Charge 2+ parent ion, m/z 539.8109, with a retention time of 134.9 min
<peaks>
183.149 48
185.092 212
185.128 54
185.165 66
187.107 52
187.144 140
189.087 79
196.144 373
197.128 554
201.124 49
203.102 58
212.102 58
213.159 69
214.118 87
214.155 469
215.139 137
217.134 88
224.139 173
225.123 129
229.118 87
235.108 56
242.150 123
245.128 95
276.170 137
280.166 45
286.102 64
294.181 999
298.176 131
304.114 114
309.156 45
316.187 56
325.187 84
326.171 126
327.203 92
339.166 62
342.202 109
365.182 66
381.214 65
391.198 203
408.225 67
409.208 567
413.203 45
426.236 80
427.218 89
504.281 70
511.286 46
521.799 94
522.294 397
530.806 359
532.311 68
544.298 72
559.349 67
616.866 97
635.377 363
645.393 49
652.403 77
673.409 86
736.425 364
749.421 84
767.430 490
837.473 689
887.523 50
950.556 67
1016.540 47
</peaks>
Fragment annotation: 185.092 -> internal-TT-H2O, 187.144 -> internal-LT-CO, 197.128 -> internal-LT-H2O, 201.124 -> internal-LD-CO, 203.102 -> internal-TT, 214.155 -> a2, 215.139 -> internal-LT, 224.139 -> b2-H2O, 225.123 -> b2-NH3, 229.118 -> internal-LD, 242.150 -> b2, 276.170 -> y2-H2O, 294.181 -> y2, 298.176 -> internal-LTT-H2O, 316.187 -> internal-LTT, 325.187 -> b3-H2O, 326.171 -> b3-NH3, 342.202 -> internal-LLD, 391.198 -> y3-H2O, 409.208 -> y3, 426.236 -> b4-H2O, 427.218 -> b4-NH3, 504.281 -> y4-H2O, 522.294 -> y4, 530.806 -> prec-H2O²⁺, 635.377 -> y5, 652.403 -> b6-H2O, 736.425 -> y6, 767.430 -> b7-H2O, 837.473 -> y7, 950.556 -> y8
Potential peptides:
1) QLTTLLDFK	99%
Modified residues: none; Theoretical neutral mass: 1077.6070 Da; Share of listed intensity explained: 75%; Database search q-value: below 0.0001

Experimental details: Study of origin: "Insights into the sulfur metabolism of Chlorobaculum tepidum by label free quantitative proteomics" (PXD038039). The material is from Chlorobaculum tepidum TLS. Conditions of this sample: material: whole cell lysate; time: 20 hours post incubation. The proteins underwent trypsin digestion. Fragmented by HCD.